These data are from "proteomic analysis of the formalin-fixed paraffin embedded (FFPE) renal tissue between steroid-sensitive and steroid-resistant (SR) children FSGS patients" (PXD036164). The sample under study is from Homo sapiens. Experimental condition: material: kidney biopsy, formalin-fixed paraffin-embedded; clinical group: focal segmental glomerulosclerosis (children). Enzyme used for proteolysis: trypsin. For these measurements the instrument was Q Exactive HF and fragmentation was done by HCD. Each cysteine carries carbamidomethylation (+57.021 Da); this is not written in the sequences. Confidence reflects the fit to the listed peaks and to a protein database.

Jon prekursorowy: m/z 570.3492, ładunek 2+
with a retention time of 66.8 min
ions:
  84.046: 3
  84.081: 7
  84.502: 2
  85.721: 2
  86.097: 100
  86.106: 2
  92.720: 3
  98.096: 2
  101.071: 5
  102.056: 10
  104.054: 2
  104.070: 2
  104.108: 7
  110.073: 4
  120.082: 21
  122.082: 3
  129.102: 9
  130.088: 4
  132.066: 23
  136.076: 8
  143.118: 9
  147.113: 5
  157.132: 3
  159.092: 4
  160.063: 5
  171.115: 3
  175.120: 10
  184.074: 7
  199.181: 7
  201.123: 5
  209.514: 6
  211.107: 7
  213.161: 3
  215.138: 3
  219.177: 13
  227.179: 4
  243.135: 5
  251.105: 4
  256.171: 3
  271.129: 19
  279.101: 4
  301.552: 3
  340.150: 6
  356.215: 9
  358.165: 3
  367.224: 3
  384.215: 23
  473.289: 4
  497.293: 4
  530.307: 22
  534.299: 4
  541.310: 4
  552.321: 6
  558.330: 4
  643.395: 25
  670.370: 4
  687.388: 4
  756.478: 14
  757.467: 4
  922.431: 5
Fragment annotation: 86.097 imm L/I, 643.395 y7, 384.215 b3, 530.307 y6, 271.129 b2, 756.478 y8, 175.120 y1, 102.056 imm E, 143.118 int IG-CO, 356.215 a3, 243.135 a2, 497.293 b4, 473.289 y5, 171.115 int IG, 84.046 imm E-H2O
Match: [+27.9949]-ELLIIGGVAAR
ID confidence: 0.90
PTMs: formylation on the N-terminus; Elemental formula: C51H90N14O15; Mass error: +11.3 ppm; Bond coverage: 6 of 10; Taxon: Homo sapiens